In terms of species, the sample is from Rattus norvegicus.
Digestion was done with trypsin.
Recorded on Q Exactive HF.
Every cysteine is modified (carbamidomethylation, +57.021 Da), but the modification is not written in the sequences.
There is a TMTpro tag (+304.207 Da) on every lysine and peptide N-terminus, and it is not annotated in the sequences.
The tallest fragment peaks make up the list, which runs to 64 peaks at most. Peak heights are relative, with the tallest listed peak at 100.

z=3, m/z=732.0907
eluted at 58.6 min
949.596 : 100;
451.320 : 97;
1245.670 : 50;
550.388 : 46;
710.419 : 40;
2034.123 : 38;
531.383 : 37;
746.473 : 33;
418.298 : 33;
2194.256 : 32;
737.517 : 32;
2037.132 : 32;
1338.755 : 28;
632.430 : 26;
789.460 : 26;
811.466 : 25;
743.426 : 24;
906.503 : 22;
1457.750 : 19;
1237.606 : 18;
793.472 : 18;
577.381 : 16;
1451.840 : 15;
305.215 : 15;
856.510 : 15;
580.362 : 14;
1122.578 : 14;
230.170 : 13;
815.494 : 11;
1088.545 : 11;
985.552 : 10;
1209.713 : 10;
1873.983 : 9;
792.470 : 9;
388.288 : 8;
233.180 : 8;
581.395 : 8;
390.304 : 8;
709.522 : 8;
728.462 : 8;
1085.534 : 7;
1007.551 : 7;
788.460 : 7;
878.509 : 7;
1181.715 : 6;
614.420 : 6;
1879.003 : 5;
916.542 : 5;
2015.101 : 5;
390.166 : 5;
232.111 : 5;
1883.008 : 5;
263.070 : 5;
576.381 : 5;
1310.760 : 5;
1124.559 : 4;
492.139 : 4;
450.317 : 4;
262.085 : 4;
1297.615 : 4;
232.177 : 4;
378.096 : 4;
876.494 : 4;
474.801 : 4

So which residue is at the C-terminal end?
The residue is lysine (K).

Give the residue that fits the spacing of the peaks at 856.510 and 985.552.
For a gap of 129.042, the match is glutamate (E), with residue mass 129.043.

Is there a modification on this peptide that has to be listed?
No, none.

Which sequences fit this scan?
KPDPYELYEK (confidence 0.99)

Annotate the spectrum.
451.320 y1+; 580.362 y2+; 743.426 y3+; 856.510 y4+; 985.552 y5+; 1245.670 y7+; 1457.750 y9+; 737.517 b1+; 949.596 b3+; 1209.713 b5+; 1338.755 b6+; 1451.840 b7+; 709.522 a1+; 1181.715 a5+; 1310.760 a6+; 2194.256 precursor+; 390.166 internal PYE; 305.215 tag ion

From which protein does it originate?
Membrane-associated guanylate kinase, WW and PDZ domain-containing protein 2 (Magi2, O88382), residues 739 to 748.

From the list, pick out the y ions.
y1, y2, y3, y4, y5, y7 and y9.

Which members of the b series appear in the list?
b1, b3, b5, b6 and b7.

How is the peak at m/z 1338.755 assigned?
That peak, m/z 1338.755, is b6+: the first 6 residues (KPDPYE), charge 1+.